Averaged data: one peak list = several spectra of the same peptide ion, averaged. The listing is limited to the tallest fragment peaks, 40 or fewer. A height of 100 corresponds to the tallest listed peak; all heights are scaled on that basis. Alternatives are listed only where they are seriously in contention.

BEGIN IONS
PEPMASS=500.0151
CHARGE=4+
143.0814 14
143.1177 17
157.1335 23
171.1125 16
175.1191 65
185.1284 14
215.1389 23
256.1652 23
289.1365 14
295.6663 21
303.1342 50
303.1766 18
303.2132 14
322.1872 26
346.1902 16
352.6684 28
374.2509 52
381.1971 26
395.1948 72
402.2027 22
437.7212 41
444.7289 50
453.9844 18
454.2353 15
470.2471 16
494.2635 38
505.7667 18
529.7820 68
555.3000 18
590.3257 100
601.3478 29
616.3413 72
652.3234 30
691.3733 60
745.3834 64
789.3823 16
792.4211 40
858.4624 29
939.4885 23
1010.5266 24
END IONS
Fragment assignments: 143.12 int. VA-CO; 157.13 a2; 171.11 int. VA; 175.12 y1; 185.13 b2; 295.67 y5^2; 303.21 y2; 322.19 b3; 346.19 y6^2; 374.25 y3; 395.19 b8^2; 444.73 b9^2; 453.98 y17^4; 454.24 y17^4 13C; 470.25 y8^2; 494.26 b10^2; 505.77 y9^2; 529.78 b11^2; 555.30 y10^2; 590.33 y5; 652.32 b7; 691.37 y6; 789.38 b8; 792.42 y7; 939.49 y8; 1010.53 y9
Candidate: LAHAMGAHVVAFTTSEAKR
Estimated confidence: 99%
PTMs: none
Molecular formula: C87H141N27O25S
Explained intensity: 66%
Order not shown by the fragments: L1-A2, A4-A7, S15-E16

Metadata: Biological source: Escherichia coli. Spectra were acquired by HCD fragmentation.